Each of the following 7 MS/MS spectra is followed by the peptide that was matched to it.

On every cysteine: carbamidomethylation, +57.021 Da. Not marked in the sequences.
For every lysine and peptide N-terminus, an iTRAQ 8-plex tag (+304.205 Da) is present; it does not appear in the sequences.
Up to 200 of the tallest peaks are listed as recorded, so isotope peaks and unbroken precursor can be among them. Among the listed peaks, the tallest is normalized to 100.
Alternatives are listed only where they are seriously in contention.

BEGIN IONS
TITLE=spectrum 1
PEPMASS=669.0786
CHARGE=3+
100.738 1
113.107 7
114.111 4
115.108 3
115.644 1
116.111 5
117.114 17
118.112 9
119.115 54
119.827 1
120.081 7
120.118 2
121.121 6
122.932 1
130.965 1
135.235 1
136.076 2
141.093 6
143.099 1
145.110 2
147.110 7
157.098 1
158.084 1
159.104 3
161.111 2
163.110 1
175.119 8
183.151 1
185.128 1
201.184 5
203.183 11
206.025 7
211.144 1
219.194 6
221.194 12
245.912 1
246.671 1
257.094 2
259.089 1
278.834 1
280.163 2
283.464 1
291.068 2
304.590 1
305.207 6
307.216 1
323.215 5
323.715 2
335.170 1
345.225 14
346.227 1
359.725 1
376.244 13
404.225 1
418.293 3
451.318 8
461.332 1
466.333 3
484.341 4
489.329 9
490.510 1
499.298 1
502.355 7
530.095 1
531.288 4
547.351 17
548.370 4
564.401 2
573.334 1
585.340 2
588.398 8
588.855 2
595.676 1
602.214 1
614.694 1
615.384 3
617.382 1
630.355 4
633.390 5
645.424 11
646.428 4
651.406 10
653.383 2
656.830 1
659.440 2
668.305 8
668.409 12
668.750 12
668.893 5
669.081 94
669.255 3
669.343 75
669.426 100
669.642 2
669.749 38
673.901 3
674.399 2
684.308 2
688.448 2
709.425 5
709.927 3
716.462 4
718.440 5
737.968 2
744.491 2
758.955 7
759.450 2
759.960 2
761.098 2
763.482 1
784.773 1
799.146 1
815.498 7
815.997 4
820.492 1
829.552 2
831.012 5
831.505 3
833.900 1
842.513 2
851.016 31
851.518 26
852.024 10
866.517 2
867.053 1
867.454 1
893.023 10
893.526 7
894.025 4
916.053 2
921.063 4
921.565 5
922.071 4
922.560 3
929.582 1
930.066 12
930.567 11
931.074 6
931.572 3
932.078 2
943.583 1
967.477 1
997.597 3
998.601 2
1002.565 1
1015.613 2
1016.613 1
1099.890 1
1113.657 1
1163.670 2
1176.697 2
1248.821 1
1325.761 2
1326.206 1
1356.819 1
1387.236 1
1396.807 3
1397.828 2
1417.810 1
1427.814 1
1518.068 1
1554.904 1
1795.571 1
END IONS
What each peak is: 175.12 [y1] | 345.23 [y3] | 531.29 [y5] | 630.36 [y6] | 1176.70 [y8] | 588.86 [y8^2] | 673.90 [y10^2] | 709.43 [y11^2] | 758.96 [y12^2] | 815.50 [y13^2] | 376.24 [b1] | 489.33 [b2] | 588.40 [b3] | 659.44 [b4] | 716.46 [b5] | 829.55 [b6] | 943.58 [b7] | 688.45 [b8^2] | 737.97 [b9^2] | 831.01 [b11^2] | 866.52 [b12^2] | 916.05 [b13^2] | 461.33 [a2] | 669.08 [parent^3] | 718.44 [internal KVAD] | 113.11 [tag reporter] | 114.11 [tag reporter] | 115.11 [tag reporter] | 116.11 [tag reporter] | 117.11 [tag reporter] | 118.11 [tag reporter] | 119.12 [tag reporter] | 120.12 [tag reporter] | 121.12 [tag reporter] | 346.23 [y3 13C] | 674.40 [y10^2 13C] | 709.93 [y11^2 13C] | 759.45 [y12^2 13C] | 816.00 [y13^2 13C]
Putative peptide: ALVAGINKVADAVR - 0.99
Elemental formula: C75[13C]14H157N25[15N]2O24
Cleavages seen: 12 of 13
From protein: Uncharacterized protein (PTTT1_LOCUS29182, A0A8J9TF49)
Order taken from the database: A10-D11

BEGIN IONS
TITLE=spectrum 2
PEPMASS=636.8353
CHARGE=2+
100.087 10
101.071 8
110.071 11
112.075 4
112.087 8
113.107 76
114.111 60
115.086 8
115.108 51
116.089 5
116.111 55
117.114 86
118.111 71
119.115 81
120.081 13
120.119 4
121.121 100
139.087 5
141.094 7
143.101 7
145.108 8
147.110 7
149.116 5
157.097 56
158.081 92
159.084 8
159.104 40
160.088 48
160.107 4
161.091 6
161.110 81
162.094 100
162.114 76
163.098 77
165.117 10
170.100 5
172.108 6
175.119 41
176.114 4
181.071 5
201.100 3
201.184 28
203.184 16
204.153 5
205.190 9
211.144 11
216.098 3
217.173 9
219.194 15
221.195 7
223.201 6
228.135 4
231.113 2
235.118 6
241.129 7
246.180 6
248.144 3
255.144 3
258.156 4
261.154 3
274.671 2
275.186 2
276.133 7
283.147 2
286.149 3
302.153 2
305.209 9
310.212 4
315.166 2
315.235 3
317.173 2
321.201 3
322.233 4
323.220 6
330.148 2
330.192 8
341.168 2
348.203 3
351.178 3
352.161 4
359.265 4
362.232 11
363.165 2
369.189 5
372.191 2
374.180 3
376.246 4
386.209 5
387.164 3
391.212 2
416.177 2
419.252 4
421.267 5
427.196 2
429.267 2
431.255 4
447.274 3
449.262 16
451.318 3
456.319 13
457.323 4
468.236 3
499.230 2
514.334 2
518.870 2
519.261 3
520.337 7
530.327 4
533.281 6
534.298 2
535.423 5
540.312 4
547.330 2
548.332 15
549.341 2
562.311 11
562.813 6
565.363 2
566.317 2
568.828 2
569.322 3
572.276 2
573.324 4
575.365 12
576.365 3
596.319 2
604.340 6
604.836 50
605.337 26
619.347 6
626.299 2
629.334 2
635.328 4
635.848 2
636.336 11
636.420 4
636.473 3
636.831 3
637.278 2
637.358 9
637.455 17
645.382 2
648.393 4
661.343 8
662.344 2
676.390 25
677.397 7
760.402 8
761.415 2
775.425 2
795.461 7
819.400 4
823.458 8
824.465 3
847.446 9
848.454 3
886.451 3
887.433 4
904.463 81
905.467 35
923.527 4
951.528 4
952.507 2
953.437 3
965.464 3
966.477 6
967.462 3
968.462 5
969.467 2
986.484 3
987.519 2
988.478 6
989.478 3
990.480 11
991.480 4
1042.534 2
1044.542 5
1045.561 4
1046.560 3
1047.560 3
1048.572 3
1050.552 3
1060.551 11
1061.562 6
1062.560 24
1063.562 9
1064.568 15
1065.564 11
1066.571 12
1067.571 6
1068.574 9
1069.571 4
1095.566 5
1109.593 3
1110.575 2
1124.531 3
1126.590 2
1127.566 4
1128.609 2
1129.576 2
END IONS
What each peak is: 175.12 [y1] | 362.23 [b1] | 449.26 [b2] | 548.33 [b3] | 676.39 [b4] | 823.46 [b5] | 258.16 [y2-CH4SO] | 533.28 [y4-CH4SO] | 661.34 [y5-CH4SO] | 760.40 [y6-CH4SO] | 431.26 [b2-H2O] | 530.33 [b3-H2O] | 421.27 [a2] | 520.34 [a3] | 648.39 [a4] | 795.46 [a5] | 604.84 [parent-CH4SO^2] | 636.83 [parent^2] | 101.07 [Imm-Q] | 112.09 [Imm-R-NH3] | 305.21 [cleaved tag] | 113.11 [tag reporter] | 114.11 [tag reporter] | 115.11 [tag reporter] | 116.11 [tag reporter] | 117.11 [tag reporter] | 118.11 [tag reporter] | 119.12 [tag reporter] | 120.12 [tag reporter] | 121.12 [tag reporter] | 605.34 [parent-CH4SO^2 13C] | 662.34 [y5-CH4SO 13C] | 677.40 [b4 13C] | 824.47 [b5 13C]
Putative peptide: GSVQFQM[+15.9949]R - 0.90
Elemental formula: C47[13C]7H89N16[15N]O16S
Cleavages seen: 6 of 7
From protein: Uncharacterized protein (PHATRDRAFT_43322, B7FRV5)
Order taken from the database: Q6-M7

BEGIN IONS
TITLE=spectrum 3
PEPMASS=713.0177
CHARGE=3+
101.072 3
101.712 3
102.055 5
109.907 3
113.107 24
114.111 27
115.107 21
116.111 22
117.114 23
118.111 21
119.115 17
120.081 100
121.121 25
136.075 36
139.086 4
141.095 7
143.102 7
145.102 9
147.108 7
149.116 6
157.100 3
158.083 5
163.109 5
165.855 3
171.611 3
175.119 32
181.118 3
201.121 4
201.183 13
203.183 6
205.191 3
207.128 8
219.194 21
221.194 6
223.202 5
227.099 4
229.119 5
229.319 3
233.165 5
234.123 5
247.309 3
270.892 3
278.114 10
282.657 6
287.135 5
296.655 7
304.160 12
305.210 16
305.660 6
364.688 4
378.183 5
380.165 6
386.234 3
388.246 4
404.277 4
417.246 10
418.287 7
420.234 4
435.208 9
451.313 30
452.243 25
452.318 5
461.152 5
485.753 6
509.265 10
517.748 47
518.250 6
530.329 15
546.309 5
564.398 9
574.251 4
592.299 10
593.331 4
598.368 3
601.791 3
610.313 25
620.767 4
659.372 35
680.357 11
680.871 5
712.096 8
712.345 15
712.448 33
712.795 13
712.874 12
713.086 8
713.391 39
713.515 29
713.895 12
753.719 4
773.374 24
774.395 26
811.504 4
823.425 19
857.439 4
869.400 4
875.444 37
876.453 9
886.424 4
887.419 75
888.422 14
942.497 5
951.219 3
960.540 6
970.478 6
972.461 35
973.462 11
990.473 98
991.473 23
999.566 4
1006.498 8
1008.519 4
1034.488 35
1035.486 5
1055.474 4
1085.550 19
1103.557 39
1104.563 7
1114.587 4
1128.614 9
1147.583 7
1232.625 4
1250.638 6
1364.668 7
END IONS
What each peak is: 175.12 [y1] | 304.16 [y2] | 417.25 [y3] | 530.33 [y4] | 659.37 [y5] | 774.40 [y6] | 875.44 [y7] | 990.47 [y8] | 1103.56 [y9] | 1250.64 [y10] | 1364.67 [y11] | 452.24 [b1] | 509.27 [b2] | 610.31 [b3] | 773.37 [b4] | 887.42 [b5] | 1034.49 [b6] | 1147.58 [b7] | 287.14 [y2-NH3] | 857.44 [y7-H2O] | 972.46 [y8-H2O] | 1085.55 [y9-H2O] | 1232.63 [y10-H2O] | 592.30 [b3-H2O] | 823.43 [b5-CH4SO] | 869.40 [b5-H2O] | 1006.50 [a6] | 201.12 [internal LD-CO] | 229.12 [internal LD] | 278.11 [internal YN] | 461.15 [internal DTDE] | 102.06 [Imm-E] | 136.08 [Imm-Y] | 305.21 [cleaved tag] | 113.11 [tag reporter] | 114.11 [tag reporter] | 115.11 [tag reporter] | 116.11 [tag reporter] | 117.11 [tag reporter] | 118.11 [tag reporter] | 119.12 [tag reporter] | 121.12 [tag reporter] | 876.45 [y7 13C] | 888.42 [b5 13C] | 973.46 [y8-H2O 13C] | 991.47 [y8 13C] | 1035.49 [b6 13C] | 1104.56 [y9 13C]
Putative peptide: M[+15.9949]GTYNFLDTDEIIER - 0.99
Elemental formula: C86[13C]7H145N22[15N]O32S
Cleavages seen: 14 of 14
From protein: shikimate kinase (PHATRDRAFT_49363, B7GAC8)
Order taken from the database: none

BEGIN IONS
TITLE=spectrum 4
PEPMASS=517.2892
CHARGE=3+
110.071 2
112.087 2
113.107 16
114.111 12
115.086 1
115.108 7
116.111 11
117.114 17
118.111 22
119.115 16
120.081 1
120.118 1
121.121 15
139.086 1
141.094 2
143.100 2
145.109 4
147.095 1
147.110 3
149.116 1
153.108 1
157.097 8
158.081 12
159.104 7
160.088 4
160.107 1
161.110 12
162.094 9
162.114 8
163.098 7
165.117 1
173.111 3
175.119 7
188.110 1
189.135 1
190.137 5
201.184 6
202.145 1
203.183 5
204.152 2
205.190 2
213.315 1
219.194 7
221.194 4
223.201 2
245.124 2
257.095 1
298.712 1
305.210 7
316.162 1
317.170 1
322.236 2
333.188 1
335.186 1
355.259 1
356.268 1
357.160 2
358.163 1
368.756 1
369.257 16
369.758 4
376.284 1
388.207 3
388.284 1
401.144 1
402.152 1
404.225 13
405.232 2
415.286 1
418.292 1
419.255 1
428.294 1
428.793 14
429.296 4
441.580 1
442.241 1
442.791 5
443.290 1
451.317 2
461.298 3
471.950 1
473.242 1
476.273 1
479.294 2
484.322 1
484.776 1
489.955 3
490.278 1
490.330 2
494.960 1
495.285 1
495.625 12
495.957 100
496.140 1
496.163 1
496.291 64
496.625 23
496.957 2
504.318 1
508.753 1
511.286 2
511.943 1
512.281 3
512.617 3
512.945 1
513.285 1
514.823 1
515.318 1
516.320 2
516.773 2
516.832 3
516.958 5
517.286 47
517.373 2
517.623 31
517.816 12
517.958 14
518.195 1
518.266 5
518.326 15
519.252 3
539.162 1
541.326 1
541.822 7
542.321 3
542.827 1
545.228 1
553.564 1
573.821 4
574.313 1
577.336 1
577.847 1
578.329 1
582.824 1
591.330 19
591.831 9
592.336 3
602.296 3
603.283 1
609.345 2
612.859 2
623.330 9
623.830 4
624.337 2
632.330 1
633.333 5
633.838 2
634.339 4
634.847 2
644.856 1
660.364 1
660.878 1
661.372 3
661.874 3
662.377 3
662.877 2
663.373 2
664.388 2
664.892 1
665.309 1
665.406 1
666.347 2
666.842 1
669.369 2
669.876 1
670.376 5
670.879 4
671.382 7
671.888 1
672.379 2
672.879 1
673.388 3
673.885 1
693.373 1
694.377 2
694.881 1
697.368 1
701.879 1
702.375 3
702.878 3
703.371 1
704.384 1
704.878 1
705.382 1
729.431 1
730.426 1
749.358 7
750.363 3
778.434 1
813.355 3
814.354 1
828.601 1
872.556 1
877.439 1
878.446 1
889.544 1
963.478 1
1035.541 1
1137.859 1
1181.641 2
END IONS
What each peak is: 175.12 [y1] | 333.19 [y3] | 404.23 [y4] | 519.25 [y5] | 813.36 [y7] | 369.26 [b1^2] | 442.79 [b2^2] | 573.82 [b4^2] | 609.35 [b5^2] | 644.86 [b6^2] | 245.12 [y2-NH3] | 316.16 [y3-NH3] | 749.36 [y7-CH4SO] | 495.96 [parent-CH4SO^3] | 511.29 [parent-H2O^3] | 112.09 [Imm-R-NH3] | 305.21 [cleaved tag] | 113.11 [tag reporter] | 114.11 [tag reporter] | 115.11 [tag reporter] | 116.11 [tag reporter] | 117.11 [tag reporter] | 118.11 [tag reporter] | 119.12 [tag reporter] | 120.12 [tag reporter] | 121.12 [tag reporter] | 369.76 [b1^2 13C] | 405.23 [y4 13C] | 443.29 [b2^2 13C] | 496.29 [parent-CH4SO^3 13C] | 496.63 [parent-CH4SO^3 13C2] | 496.96 [parent-CH4SO^3 13C3] | 750.36 [y7-CH4SO 13C] | 814.35 [y7 13C]
Putative peptide: KFM[+15.9949]DAASR - 0.90
Elemental formula: C53[13C]14H112N18[15N]2O19S
Cleavages seen: 7 of 7
From protein: Uncharacterized protein (PTTT1_LOCUS13096, A0A8J9THS5)
Order taken from the database: none

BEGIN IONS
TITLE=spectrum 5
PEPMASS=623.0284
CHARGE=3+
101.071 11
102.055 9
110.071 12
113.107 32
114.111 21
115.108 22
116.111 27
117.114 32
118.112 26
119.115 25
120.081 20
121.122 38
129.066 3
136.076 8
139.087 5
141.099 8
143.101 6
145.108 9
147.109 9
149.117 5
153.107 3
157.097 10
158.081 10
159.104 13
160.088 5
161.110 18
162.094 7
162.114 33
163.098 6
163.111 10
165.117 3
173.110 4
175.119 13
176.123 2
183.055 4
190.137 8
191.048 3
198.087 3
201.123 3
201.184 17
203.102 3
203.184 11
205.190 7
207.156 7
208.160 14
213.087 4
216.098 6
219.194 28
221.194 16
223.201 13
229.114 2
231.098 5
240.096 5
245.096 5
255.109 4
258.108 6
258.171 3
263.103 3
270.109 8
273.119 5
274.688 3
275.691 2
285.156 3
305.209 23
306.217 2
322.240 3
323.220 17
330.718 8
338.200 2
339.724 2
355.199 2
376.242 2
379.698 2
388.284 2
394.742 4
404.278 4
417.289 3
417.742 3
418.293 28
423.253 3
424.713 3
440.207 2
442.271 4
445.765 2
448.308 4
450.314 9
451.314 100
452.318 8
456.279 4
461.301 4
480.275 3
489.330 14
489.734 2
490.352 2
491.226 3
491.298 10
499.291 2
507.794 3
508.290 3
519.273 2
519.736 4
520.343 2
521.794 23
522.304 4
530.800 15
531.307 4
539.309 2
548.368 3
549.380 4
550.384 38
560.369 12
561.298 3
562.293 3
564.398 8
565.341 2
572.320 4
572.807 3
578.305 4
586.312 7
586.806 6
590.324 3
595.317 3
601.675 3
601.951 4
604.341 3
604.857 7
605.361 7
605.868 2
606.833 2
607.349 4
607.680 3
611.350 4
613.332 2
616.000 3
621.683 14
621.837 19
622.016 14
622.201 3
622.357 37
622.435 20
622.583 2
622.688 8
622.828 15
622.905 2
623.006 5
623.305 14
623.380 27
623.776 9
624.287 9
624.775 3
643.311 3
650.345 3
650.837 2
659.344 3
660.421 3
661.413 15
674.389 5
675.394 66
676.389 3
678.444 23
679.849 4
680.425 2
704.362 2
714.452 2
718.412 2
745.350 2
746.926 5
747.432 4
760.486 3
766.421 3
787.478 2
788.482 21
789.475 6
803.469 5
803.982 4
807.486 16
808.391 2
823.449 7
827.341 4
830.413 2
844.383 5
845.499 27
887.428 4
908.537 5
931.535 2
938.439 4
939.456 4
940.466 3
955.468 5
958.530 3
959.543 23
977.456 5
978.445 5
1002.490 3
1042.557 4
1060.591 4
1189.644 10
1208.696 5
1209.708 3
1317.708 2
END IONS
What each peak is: 451.31 [y1] | 550.38 [y2] | 678.44 [y3] | 339.72 [y3^2] | 807.49 [y4] | 908.54 [y5] | 418.29 [b1] | 489.33 [b2] | 560.37 [b3] | 675.39 [b4] | 788.48 [b5] | 845.50 [b6] | 959.54 [b7] | 1060.59 [b8] | 1189.64 [b9] | 1317.71 [b10] | 661.41 [y3-NH3] | 789.48 [y4-H2O] | 445.77 [y5-H2O^2] | 760.49 [a5] | 255.11 [internal GNT-H2O] | 258.11 [internal AAD] | 273.12 [internal GNT] | 285.16 [internal LGN] | 101.07 [Imm-Q] | 102.06 [Imm-E] | 305.21 [cleaved tag] | 113.11 [tag reporter] | 114.11 [tag reporter] | 115.11 [tag reporter] | 116.11 [tag reporter] | 117.11 [tag reporter] | 118.11 [tag reporter] | 119.12 [tag reporter] | 121.12 [tag reporter] | 452.32 [y1 13C]
Putative peptide: LAADLGNTEQVK - 0.99
Elemental formula: C67[13C]14H139N21[15N]2O26
Cleavages seen: 11 of 11
From protein: Uncharacterized protein (PHATRDRAFT_20677, B7G0Q2)
Order taken from the database: none

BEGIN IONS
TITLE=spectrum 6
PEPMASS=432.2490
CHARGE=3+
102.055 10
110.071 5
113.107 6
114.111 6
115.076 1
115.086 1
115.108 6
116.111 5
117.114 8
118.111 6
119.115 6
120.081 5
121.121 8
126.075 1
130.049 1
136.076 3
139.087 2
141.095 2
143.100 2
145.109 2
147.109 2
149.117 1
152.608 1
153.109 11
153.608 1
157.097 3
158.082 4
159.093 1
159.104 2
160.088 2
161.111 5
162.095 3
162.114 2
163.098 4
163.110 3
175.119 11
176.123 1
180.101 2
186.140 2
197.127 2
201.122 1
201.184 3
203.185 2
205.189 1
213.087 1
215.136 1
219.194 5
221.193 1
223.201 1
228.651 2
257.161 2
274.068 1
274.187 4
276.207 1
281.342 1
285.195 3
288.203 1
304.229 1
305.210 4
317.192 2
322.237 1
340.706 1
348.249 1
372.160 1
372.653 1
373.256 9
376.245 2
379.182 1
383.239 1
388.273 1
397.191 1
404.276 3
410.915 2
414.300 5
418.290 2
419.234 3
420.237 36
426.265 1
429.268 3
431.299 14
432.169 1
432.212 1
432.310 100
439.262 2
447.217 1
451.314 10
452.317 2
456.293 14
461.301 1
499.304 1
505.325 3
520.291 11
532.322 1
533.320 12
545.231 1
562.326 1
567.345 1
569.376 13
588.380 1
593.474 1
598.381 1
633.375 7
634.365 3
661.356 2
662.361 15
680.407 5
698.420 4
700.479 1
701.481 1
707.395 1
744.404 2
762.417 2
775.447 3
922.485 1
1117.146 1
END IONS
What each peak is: 175.12 [y1] | 274.19 [y2] | 373.26 [y3] | 520.29 [y4] | 633.38 [y5] | 317.19 [y5^2] | 762.42 [y6] | 420.24 [b1] | 533.32 [b2] | 662.36 [b3] | 775.45 [b4] | 922.49 [b5] | 257.16 [y2-NH3] | 456.29 [y4-CH4SO] | 569.38 [y5-CH4SO] | 698.42 [y6-CH4SO] | 744.40 [y6-H2O] | 505.33 [a2] | 634.37 [a3] | 410.92 [parent-CH4SO^3] | 102.06 [Imm-E] | 305.21 [cleaved tag] | 113.11 [tag reporter] | 114.11 [tag reporter] | 115.11 [tag reporter] | 116.11 [tag reporter] | 117.11 [tag reporter] | 118.11 [tag reporter] | 119.12 [tag reporter] | 121.12 [tag reporter] | 176.12 [y1 13C]
Putative peptide: DLELM[+15.9949]VVR - 0.99
Elemental formula: C49[13C]7H99N14[15N]O17S
Cleavages seen: 7 of 7
From protein: Protein heat shock protein (HSP70G, B7GCE9)
Order taken from the database: none

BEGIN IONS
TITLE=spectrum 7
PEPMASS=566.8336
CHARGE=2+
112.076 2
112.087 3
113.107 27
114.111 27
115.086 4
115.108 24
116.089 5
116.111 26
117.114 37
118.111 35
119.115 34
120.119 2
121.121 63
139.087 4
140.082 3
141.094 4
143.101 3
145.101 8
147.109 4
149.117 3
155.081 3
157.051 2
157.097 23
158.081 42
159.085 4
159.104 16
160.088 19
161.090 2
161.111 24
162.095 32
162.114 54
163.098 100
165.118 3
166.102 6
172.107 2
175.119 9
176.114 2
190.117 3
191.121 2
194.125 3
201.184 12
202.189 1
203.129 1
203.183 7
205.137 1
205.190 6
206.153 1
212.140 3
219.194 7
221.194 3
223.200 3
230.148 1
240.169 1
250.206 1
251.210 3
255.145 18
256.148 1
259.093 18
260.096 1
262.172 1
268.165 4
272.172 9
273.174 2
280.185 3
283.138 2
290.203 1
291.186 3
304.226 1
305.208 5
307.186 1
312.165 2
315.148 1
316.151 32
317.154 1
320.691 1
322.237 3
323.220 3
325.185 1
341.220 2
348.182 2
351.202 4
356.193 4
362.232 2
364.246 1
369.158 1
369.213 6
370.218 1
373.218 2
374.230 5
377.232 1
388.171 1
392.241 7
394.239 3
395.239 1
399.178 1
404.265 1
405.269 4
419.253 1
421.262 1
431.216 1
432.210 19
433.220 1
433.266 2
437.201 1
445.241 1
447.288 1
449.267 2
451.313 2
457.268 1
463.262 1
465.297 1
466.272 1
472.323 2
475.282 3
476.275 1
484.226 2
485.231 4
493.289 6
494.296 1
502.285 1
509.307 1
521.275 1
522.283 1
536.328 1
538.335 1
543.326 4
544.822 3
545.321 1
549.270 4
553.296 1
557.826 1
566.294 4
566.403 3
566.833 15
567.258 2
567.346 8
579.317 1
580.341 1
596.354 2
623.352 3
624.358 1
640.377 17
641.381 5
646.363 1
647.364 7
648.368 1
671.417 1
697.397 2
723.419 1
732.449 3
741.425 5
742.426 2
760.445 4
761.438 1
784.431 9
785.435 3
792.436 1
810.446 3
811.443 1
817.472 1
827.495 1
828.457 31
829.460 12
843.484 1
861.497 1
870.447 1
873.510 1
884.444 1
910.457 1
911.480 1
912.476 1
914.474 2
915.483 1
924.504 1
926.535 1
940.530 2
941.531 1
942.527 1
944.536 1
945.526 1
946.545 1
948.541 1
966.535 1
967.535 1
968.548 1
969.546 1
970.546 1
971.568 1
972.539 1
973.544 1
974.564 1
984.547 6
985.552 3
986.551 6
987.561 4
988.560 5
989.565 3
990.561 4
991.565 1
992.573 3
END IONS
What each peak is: 175.12 [y1] | 272.17 [y2] | 373.22 [y3] | 543.33 [y5] | 640.38 [y6] | 320.69 [y6^2] | 741.43 [y7] | 392.24 [b1] | 493.29 [b2] | 647.36 [b4] | 760.45 [b5] | 861.50 [b6] | 255.15 [y2-NH3] | 356.19 [y3-NH3] | 623.35 [y6-NH3] | 723.42 [y7-H2O] | 475.28 [b2-H2O] | 843.48 [b6-H2O] | 940.53 [b7-H2O] | 364.25 [a1] | 465.30 [a2] | 557.83 [parent-H2O^2] | 566.83 [parent^2] | 112.09 [Imm-R-NH3] | 113.11 [tag reporter] | 114.11 [tag reporter] | 115.11 [tag reporter] | 116.11 [tag reporter] | 117.11 [tag reporter] | 118.11 [tag reporter] | 119.12 [tag reporter] | 120.12 [tag reporter] | 121.12 [tag reporter] | 256.15 [y2-NH3 13C] | 273.17 [y2 13C] | 494.30 [b2 13C] | 624.36 [y6-NH3 13C] | 641.38 [y6 13C] | 648.37 [b4 13C] | 742.43 [y7 13C] | 941.53 [b7-H2O 13C]
Putative peptide: STPGLTPR - 0.90
Elemental formula: C42[13C]7H85N14[15N]O15
Cleavages seen: 7 of 7
From protein: Uncharacterized protein (PHATRDRAFT_33675, B7FTJ5)
Order taken from the database: none

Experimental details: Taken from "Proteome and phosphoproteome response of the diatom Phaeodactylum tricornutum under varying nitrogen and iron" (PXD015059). organism=Phaeodactylum tricornutum. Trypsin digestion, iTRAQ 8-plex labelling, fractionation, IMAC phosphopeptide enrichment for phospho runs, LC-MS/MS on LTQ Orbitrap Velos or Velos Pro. Digestion of the proteins employed trypsin. The data come from LTQ Orbitrap Velos.